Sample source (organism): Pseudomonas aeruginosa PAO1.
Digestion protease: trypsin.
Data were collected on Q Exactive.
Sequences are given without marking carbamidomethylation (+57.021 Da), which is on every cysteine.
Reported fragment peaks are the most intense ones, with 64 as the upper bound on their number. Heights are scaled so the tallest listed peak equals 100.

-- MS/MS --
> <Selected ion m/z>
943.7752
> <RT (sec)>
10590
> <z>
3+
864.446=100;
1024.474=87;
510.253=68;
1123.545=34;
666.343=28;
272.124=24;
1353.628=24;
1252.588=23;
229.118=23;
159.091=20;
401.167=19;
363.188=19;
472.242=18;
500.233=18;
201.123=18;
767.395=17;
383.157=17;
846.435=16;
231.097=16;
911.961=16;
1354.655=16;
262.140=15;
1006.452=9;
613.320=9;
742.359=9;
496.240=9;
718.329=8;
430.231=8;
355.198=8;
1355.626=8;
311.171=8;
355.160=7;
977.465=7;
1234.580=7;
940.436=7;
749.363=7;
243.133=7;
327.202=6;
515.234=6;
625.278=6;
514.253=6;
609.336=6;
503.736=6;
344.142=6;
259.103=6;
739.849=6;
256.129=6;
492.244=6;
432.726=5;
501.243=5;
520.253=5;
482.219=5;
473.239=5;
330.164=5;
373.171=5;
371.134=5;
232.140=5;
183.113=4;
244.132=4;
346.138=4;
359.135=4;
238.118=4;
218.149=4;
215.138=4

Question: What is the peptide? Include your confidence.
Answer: VEDGVLESEFSGNLTEVCPTGVFTDK (0.99)

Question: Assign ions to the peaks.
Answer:
201.123: a(2)
215.138: int LT
229.118: b(2)
231.097: int TE
238.118: int PTG-H2O
243.133: int LE
244.132: y(2)-H2O
256.129: int PTG
259.103: int SGN
262.140: y(2)
272.124: int DGV
330.164: int LES
344.142: b(3)
355.198: int PTGV
363.188: y(3)
373.171: a(4)
383.157: b(4)-H2O
401.167: b(4)
432.726: y(8) 2+
472.242: a(5)
482.219: b(5)-H2O
492.244: y(4)-H2O
500.233: b(5)
503.736: y(9)-H2O 2+
510.253: y(4)
613.320: b(6)
666.343: y(6)
742.359: b(7)
767.395: y(7)
846.435: y(8)-H2O
864.446: y(8)
1024.474: y(9)
1123.545: y(10)
1234.580: y(11)-H2O
1252.588: y(11)
1353.628: y(12)